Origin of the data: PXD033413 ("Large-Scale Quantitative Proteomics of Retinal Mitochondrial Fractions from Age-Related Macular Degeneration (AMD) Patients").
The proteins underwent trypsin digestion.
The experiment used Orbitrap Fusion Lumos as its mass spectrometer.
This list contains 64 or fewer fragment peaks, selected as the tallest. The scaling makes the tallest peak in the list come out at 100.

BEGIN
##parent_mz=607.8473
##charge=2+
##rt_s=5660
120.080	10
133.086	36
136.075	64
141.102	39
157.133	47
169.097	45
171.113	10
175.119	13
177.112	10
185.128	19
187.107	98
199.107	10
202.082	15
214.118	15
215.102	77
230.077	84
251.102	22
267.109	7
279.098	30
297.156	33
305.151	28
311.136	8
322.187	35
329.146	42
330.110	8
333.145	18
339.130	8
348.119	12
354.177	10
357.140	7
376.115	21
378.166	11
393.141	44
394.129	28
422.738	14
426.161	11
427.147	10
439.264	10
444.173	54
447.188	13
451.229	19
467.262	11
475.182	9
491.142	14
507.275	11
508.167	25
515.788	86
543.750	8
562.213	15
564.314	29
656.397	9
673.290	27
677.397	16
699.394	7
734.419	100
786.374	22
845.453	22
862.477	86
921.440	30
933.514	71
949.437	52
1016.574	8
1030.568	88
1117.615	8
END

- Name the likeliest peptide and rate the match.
  ALPAQGLIEFR
P(correct): 99%
Other possibilities: none

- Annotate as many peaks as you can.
  120.080: imm. F; 157.133: a2; 175.119: y1; 185.128: b2; 297.156: int(PAQ); 322.187: y2; 354.177: int(PAQG); 422.738: y7-H2O(2+); 451.229: y3; 467.262: y8(2+); 507.275: y9-NH3(2+); 515.788: y9(2+); 564.314: y4; 677.397: y5; 734.419: y6; 845.453: y7-NH3; 862.477: y7; 933.514: y8; 1030.568: y9

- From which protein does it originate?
  Transcriptional regulator protein Pur-beta (PURB, Q96QR8), residues 173 to 183; number of other genes with the same peptide: 1.

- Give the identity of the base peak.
  That peak, m/z 734.419, is y6: the last 6 residues (GLIEFR), charge 1+.

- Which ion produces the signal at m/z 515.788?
  m/z 515.788: y9(2+), the last 9 residues (PAQGLIEFR), charge 2+.

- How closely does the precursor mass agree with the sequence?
  Theory gives m/z 607.8482; the error is then -1.5 ppm.